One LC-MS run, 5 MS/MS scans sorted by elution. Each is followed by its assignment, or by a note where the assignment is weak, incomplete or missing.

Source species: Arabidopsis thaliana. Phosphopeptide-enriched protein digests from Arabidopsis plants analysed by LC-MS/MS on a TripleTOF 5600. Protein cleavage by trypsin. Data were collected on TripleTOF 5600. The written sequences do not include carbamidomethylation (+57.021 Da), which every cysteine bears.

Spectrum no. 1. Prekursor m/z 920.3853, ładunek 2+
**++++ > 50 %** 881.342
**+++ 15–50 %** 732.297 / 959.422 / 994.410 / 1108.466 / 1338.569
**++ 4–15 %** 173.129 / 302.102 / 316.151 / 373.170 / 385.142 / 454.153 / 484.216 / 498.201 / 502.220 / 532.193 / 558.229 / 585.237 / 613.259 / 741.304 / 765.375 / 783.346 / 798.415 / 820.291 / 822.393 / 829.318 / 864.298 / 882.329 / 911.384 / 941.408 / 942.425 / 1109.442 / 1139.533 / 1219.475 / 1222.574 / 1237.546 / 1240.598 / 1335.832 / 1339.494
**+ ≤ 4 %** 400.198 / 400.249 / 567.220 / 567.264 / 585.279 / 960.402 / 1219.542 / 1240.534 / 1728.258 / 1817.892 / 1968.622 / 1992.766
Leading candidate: TVDGETENLPNGDSS(ph)PK
Match probability: 0.75
Close rivals: TVDGETENLPNGDS(ph)SPK (prob. 0.25)
The doubt is over which residue is modified.
Assigned peaks (top candidate): 881.342 is y8 | 959.422 is b9 | 1108.466 is y10 | 1338.569 is y12 | 994.410 is y9 | 732.297 is b7 | 864.298 is y8-NH3 | 911.384 is precursor-H2O^2 | 941.408 is b9-H2O | 173.129 is a2 | 502.220 is b5 | 316.151 is b3 | 498.201 is y4 | 829.318 is b8-NH3 | 1139.533 is y11-H3PO4 | 1219.475 is y11-H2O | 1240.598 is y12-H3PO4 | 373.170 is b4

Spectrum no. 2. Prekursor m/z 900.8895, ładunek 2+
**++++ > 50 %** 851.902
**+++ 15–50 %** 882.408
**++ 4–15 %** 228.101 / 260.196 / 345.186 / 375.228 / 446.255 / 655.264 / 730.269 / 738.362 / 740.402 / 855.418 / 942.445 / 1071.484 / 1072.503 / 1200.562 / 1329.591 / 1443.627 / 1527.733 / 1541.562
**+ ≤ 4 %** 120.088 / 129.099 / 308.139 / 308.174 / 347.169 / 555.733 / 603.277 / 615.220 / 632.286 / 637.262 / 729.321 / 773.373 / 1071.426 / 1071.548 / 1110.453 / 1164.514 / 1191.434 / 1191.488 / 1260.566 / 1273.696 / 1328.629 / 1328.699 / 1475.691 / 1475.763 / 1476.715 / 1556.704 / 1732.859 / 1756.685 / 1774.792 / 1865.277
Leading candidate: S(ph)ASFKEESDFFADLK
Match probability: 0.65
Close rivals: SAS(ph)FKEESDFFADLK (prob. 0.30)
The doubt is over which residue is modified.
Assigned peaks (top candidate): 851.902 is precursor-H3PO4^2 | 260.196 is y2 | 1200.562 is y10 | 1541.562 is b13 | 446.255 is y4 | 740.402 is y6 | 942.445 is y8 | 1071.484 is y9 | 228.101 is b3-H3PO4 | 738.362 is y12^2 | 375.228 is y3 | 730.269 is b6 | 855.418 is y7 | 1443.627 is b13-H3PO4 | 1475.691 is y12 | 773.373 is y13-NH3^2 | 555.733 is b10-H3PO4^2 | 1110.453 is b10-H3PO4 | 1328.629 is y11 | 1556.704 is b14-H3PO4 | 1191.434 is b10-NH3

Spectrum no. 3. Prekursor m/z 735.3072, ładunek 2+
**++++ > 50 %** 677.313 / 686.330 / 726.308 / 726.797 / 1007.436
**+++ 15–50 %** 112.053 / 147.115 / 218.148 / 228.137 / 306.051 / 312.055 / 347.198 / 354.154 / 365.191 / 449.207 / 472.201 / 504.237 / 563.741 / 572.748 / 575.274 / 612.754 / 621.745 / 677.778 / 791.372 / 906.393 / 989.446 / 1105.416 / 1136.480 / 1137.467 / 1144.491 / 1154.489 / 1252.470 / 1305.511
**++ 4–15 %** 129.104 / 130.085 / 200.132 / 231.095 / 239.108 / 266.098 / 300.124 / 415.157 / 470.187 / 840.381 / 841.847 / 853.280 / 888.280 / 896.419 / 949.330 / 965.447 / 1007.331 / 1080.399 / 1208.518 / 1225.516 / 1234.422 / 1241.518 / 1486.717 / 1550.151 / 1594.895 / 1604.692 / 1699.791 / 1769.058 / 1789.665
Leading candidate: LNHTDS(ph)FANGDAK
Match probability: 0.98
Residues whose order the peaks leave open: L1-N2, T4-F7, G10-D11
Assigned peaks: 686.330 is precursor-H3PO4^2 | 726.308 is precursor-H2O^2 | 726.797 is precursor-NH3^2 | 1007.436 is y10-H3PO4 | 218.148 is y2 | 575.274 is y6 | 572.748 is y11-H3PO4^2 | 906.393 is y9-H3PO4 | 365.191 is b3 | 1252.470 is b11 | 621.745 is y11^2 | 504.237 is y5 | 791.372 is y8-H3PO4 | 1105.416 is y10 | 147.115 is y1 | 228.137 is b2 | 449.207 is b4-NH3 | 1144.491 is y11-H3PO4 | 1154.489 is b11-H3PO4 | 1305.511 is b12-H2O | 949.330 is b8-NH3 | 1080.399 is b9 | 1225.516 is b12-H3PO4 | 130.085 is y1-NH3

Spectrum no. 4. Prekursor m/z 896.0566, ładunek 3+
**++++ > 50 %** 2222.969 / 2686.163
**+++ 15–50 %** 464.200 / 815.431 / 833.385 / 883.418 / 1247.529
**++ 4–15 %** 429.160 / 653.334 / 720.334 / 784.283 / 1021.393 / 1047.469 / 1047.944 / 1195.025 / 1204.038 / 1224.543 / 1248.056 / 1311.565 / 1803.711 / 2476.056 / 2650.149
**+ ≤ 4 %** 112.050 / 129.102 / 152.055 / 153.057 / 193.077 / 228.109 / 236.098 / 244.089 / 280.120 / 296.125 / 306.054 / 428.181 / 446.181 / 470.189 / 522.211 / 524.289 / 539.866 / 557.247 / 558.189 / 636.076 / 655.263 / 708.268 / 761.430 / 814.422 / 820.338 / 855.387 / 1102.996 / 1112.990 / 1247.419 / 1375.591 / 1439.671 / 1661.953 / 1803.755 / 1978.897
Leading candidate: KPNPSETEPEDSKPEPSEDEPSSSS
Match probability: 0.99
Residues whose order the peaks leave open: K1-S5, T7-E8, P9-D11, P14-E15, P16-E18, P21-S22
Assigned peaks: 2686.163 is precursor | 2222.969 is b20 | 464.200 is y5 | 1247.529 is b23^2 | 883.418 is b8 | 833.385 is b15^2 | 1021.393 is y10 | 429.160 is PEDS internal | 1195.025 is b22-H2O^2 | 1224.543 is b11 | 1311.565 is b12 | 1204.038 is b22^2 | 720.334 is b13^2 | 2476.056 is b23-H2O | 653.334 is b6 | 1047.469 is b19^2 | 1978.897 is b18 | 708.268 is y7 | 1102.996 is b20-H2O^2 | 1375.591 is y13 | 1439.671 is b13 | 428.181 is NPSE internal | 446.181 is y5-H2O | 524.289 is b5 | 655.263 is PEPSED internal | 1803.755 is y17

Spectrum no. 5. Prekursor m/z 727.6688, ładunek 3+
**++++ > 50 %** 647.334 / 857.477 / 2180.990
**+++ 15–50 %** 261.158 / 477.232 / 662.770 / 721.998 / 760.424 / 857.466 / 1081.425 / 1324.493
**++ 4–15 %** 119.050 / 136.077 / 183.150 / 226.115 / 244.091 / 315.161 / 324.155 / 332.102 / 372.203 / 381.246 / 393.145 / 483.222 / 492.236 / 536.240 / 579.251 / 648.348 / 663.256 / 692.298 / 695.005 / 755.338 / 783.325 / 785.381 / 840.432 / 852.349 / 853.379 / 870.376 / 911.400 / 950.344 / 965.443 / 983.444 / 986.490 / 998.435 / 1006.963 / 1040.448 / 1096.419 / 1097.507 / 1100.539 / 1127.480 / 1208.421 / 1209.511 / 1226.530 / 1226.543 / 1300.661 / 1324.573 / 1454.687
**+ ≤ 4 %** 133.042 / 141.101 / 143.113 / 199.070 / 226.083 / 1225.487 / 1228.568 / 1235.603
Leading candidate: VS(ph)GSEHGFSLNEPLGISENK
Match probability: 0.60
Close rivals: VSGS(ph)EHGFSLNEPLGISENK (prob. 0.35)
The doubt is over which residue is modified.
Assigned peaks (top candidate): 857.477 is y8 | 2180.990 is precursor | 647.334 is y6 | 477.232 is y4 | 760.424 is y7 | 1081.425 is b10 | 662.770 is b12^2 | 261.158 is y2 | 721.998 is precursor-NH3^3 | 1100.539 is y10 | 950.344 is b9-H2O | 695.005 is precursor-H3PO4^3 | 983.444 is b10-H3PO4 | 1097.507 is b11-H3PO4 | 1226.543 is b12-H3PO4 | 870.376 is b9-H3PO4 | 372.203 is y7-NH3^2 | 579.251 is b6-H3PO4 | 840.432 is y8-NH3 | 226.115 is b3-H3PO4 | 244.091 is NE internal | 315.161 is y6-H2O^2 | 492.236 is b10-H3PO4^2 | 1300.661 is y12 | 226.083 is NE-H2O internal